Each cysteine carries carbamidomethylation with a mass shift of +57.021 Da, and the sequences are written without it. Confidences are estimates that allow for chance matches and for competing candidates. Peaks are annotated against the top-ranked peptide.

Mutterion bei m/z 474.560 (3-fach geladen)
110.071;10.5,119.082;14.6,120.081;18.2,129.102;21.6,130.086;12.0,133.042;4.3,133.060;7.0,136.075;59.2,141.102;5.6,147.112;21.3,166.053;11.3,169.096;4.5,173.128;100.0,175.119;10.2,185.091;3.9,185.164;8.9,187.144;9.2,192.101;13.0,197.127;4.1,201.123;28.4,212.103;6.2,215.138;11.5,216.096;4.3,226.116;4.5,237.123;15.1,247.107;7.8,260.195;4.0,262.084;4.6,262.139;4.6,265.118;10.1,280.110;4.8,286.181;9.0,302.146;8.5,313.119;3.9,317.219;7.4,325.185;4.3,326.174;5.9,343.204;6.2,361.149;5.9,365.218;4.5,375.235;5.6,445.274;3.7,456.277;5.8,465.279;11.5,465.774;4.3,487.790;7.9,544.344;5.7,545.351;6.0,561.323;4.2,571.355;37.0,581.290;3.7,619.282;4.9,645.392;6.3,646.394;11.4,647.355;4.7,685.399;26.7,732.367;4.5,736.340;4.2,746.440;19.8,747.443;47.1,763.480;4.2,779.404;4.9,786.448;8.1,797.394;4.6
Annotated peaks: none
Best candidate: no confident match
Observed mass: 1420.658 Da

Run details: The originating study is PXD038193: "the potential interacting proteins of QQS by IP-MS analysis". Material from Arabidopsis thaliana was analysed. The study looks for proteins that interact with QQS in Arabidopsis anthers at flower stages 12-15. Anthers from plants overexpressing tagged QQS (35S:QQS-Flag or 35S:QQS-GFP) and from wild type were immunoprecipitated with anti-FLAG or anti-GFP and analysed by MS. Wild type serves as the background control for each tag. The sample: material: anthers; time: flower stage 12-15; genotype: wild type; extract: anti-FLAG immunoprecipitation. The digesting enzyme was trypsin. These are HCD spectra acquired on LTQ.